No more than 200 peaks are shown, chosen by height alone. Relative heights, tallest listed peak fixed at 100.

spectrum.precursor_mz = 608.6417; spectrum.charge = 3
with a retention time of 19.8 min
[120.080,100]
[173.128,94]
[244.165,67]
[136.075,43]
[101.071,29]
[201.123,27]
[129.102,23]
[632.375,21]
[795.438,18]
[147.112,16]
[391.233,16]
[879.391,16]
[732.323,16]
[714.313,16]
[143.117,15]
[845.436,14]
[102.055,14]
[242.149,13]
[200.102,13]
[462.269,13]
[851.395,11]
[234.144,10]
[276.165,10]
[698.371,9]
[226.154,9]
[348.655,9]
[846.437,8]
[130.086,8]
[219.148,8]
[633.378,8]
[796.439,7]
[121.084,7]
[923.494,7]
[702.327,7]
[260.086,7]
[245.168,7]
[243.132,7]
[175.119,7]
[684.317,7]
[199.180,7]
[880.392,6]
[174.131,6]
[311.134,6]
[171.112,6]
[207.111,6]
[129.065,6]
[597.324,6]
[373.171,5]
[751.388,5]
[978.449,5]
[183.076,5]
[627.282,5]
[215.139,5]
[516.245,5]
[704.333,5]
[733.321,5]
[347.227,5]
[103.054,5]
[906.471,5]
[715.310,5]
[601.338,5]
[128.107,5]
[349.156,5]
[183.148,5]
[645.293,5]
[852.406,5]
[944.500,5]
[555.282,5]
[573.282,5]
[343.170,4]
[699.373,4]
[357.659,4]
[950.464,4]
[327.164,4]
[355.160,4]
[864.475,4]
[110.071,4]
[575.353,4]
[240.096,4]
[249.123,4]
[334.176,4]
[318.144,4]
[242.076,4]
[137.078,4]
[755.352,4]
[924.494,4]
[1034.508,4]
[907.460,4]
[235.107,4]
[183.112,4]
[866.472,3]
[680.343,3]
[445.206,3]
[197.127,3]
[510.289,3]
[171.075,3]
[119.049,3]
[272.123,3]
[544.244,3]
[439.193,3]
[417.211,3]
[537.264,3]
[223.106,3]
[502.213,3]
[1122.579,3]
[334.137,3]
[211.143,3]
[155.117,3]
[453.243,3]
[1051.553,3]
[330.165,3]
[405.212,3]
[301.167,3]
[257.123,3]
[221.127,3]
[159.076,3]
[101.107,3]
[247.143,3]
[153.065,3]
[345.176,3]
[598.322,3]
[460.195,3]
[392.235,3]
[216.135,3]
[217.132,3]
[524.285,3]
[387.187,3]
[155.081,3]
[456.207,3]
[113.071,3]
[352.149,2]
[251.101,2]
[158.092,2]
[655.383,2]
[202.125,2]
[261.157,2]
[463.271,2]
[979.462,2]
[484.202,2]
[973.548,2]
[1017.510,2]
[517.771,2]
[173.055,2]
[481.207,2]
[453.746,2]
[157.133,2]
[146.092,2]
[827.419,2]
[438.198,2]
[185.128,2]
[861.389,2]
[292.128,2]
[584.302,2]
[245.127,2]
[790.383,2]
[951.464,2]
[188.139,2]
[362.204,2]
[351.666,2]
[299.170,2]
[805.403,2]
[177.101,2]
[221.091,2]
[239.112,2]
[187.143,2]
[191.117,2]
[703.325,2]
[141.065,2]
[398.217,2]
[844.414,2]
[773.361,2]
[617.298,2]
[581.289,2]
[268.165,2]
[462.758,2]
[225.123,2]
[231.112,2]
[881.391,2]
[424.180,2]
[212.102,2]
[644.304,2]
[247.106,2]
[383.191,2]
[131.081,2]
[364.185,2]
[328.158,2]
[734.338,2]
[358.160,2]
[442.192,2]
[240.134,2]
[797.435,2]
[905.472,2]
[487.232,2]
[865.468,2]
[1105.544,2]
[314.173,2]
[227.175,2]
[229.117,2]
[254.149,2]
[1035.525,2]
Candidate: TVGDSLEAQQYGIAFPK (99%)
Molecular formula: C82H126N20O27 | Monoisotopic mass: 1822.9101 Da | Precursor mass error: -3.8 ppm | Bonds covered: 13 of 16 | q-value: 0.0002 | Observed mass: 1822.903 Da | Order not shown by the fragments: T1-V2, G3-D4, S5-L6
Fragment annotation: Imm-Q at 101.071, Imm-K at 101.107, Imm-E at 102.055, Imm-F at 120.080, Imm-F isotope at 121.084, y1-H2O at 129.102, y1-NH3 at 130.086, Imm-Y at 136.075, Imm-Y isotope at 137.078, internal GI-CO at 143.117, y1 at 147.112, internal IA-CO at 157.133, internal GI at 171.112, internal GD at 173.055, a2 at 173.128, a2 isotope at 174.131, b2-H2O at 183.112, internal IA at 185.128, internal AQ at 200.102, b2 at 201.123, b2 isotope at 202.125, internal LE-CO at 215.139, internal FP-CO at 217.132, internal YG at 221.091, internal LE-H2O at 225.123, y2-H2O at 226.154, b3-H2O at 240.134, internal GDS-H2O at 242.076, internal GIA at 242.149, internal LE at 243.132, y2 at 244.165, internal FP at 245.127, y2 isotope at 245.168, internal QQ at 257.123, internal GDS at 260.086, internal VGD at 272.123, internal QY at 292.128, internal AQQ at 328.158, internal SLE at 330.165, internal YGI at 334.176, a4 at 345.176, b4-H2O at 355.160, b4 at 373.171, y3 at 391.233, y3 isotope at 392.235, internal YGIA at 405.212, b5-H2O at 442.192, y4 at 462.269, y4 isotope at 463.271, y9-NH3 2+ at 517.771, b6 at 573.282, y5 at 575.353, y6 at 632.375, y6 isotope at 633.378, b7-H2O at 684.317, b7 at 702.327, b7 isotope at 703.325, b8-H2O at 755.352, b8 at 773.361, y7 at 795.438, y7 isotope at 796.439, y8-NH3 at 906.471, y8 at 923.494, y8 isotope at 924.494, y9 at 1051.553, y10 at 1122.579

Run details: Protease for the digest: trypsin. Peptides were fragmented with HCD and the spectra were recorded on Q Exactive HF.